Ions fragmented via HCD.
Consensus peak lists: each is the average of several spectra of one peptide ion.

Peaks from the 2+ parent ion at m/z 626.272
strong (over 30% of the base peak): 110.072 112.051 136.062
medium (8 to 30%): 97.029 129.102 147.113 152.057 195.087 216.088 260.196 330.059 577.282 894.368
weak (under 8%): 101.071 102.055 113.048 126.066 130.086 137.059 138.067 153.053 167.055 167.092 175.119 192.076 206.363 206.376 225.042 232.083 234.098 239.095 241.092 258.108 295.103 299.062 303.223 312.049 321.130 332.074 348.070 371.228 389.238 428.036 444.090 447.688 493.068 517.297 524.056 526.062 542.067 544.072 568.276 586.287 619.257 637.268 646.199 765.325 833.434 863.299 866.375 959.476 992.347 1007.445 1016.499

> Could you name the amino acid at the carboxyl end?
Residue: lysine (K).

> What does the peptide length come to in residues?
It contains 12 residues.

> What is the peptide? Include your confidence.
HGGS[Phospho]GSTAQEIK
Confidence in the match: fairly confident

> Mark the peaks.
y1+ (147.113); y2+ (260.196); y3+ (389.238); y4+ (517.297); y8+ (833.434); b2+ (195.087); b9+ (863.299); b10+ (992.347); y1-H2O+ (129.102); y1-NH3+ (130.086); y3-H2O+ (371.228); y10-H3PO4+ (959.476); y11-H3PO4+ (1016.499); b3-H2O+ (234.098); b4-H3PO4+ (321.130); b7-H2O+ (646.199); b8-H3PO4+ (637.268); b9-H3PO4+ (765.325); b10-H3PO4+ (894.368); b10-H3PO4++ (447.688); b11-H3PO4+ (1007.445); a2+ (167.092); p-H3PO4++ (577.282); immonium Q (101.071); immonium E (102.055); immonium H (110.072)

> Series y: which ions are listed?
y1, y2, y3, y4 and y8.

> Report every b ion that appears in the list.
b2, b9 and b10.

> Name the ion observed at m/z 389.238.
The identity of the m/z 389.238 peak is y3+: the last 3 residues (EIK), charge 1+.